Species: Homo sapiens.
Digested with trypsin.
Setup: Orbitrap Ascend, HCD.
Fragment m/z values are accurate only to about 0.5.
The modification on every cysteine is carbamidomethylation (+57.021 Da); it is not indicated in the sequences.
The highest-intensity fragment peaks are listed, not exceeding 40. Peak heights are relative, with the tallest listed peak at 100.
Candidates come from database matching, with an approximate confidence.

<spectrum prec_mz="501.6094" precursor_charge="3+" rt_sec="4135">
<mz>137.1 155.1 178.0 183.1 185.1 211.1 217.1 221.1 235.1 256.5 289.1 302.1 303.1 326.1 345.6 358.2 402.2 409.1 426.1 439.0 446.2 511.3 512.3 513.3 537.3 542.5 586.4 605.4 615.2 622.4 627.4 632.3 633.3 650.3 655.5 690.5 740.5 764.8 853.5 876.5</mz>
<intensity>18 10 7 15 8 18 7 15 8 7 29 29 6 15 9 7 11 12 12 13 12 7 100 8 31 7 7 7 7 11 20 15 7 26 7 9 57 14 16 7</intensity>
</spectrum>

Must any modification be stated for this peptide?
Yes, it is modified: a heavy SILAC label on K12.

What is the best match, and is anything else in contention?
TFCQLILDPIFK(+8.01)
Match confidence: 99%
Other candidates: none

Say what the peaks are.
137.1: y1-H2O, 155.1: y1, 221.1: a2, 302.1: y2, 409.1: b3, 439.0: b7++, 512.3: y4, 513.3: y4 13C, 537.3: b4, 627.4: y5, 632.3: b5-H2O, 650.3: b5, 740.5: y6, 853.5: y7, 876.5: b7

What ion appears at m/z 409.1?
Peak at m/z 409.1, assigned b3: the first 3 residues (TFC), charge 1+.